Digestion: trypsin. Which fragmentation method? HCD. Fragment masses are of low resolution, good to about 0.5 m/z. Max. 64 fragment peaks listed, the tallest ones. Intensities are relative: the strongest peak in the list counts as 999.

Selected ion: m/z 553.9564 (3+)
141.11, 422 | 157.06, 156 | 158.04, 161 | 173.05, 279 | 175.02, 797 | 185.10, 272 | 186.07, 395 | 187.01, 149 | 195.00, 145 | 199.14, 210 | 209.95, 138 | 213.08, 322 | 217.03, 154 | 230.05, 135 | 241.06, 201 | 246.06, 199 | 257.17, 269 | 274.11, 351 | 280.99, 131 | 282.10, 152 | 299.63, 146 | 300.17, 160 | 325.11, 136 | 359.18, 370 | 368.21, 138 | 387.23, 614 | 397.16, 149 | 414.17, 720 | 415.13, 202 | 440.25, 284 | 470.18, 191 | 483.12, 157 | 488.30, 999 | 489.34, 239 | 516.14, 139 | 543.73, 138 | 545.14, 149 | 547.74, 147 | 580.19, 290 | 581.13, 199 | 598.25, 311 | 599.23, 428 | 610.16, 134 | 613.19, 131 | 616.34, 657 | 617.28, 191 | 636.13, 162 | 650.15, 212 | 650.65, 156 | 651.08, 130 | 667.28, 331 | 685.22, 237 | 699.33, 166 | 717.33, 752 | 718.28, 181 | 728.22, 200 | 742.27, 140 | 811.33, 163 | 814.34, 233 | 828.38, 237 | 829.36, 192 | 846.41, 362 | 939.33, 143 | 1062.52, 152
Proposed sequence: [+57.0215]-KLDPSSEETQTLVR
Reliability: 70%
Matched peaks:
141.11, 422 "unassigned" | 157.06, 156 "y1-H2O+" | 158.04, 161 "a1+ or y1-NH3+" | 173.05, 279 "unassigned" | 175.02, 797 "y1+" | 185.10, 272 "unassigned" | 186.07, 395 "b1+" | 187.01, 149 "unassigned" | 195.00, 145 "unassigned" | 199.14, 210 "unassigned" | 209.95, 138 "unassigned" | 213.08, 322 "unassigned" | 217.03, 154 "unassigned" | 230.05, 135 "unassigned" | 241.06, 201 "unassigned" | 246.06, 199 "unassigned" | 257.17, 269 "unassigned" | 274.11, 351 "y2+" | 280.99, 131 "unassigned" | 282.10, 152 "b2-NH3+" | 299.63, 146 "b5++" | 300.17, 160 "unassigned" | 325.11, 136 "unassigned" | 359.18, 370 "y6++" | 368.21, 138 "unassigned" | 387.23, 614 "y3+" | 397.16, 149 "b3-NH3+" | 414.17, 720 "b3+" | 415.13, 202 "b3+ M+1" | 440.25, 284 "unassigned" | 470.18, 191 "unassigned" | 483.12, 157 "unassigned" | 488.30, 999 "y4+" | 489.34, 239 "y4+ M+1" | 516.14, 139 "unassigned" | 543.73, 138 "unassigned" | 545.14, 149 "unassigned" | 547.74, 147 "unassigned" | 580.19, 290 "unassigned" | 581.13, 199 "unassigned" | 598.25, 311 "b5+" | 599.23, 428 "unassigned" | 610.16, 134 "unassigned" | 613.19, 131 "unassigned" | 616.34, 657 "y5+" | 617.28, 191 "y5+ M+1" | 636.13, 162 "unassigned" | 650.15, 212 "unassigned" | 650.65, 156 "unassigned" | 651.08, 130 "unassigned" | 667.28, 331 "b6-H2O+" | 685.22, 237 "b6+" | 699.33, 166 "y6-H2O+" | 717.33, 752 "y6+" | 718.28, 181 "y6+ M+1" | 728.22, 200 "unassigned" | 742.27, 140 "unassigned" | 811.33, 163 "unassigned" | 814.34, 233 "b7+" | 828.38, 237 "unassigned" | 829.36, 192 "unassigned" | 846.41, 362 "y7+" | 939.33, 143 "unassigned" | 1062.52, 152 "y9+"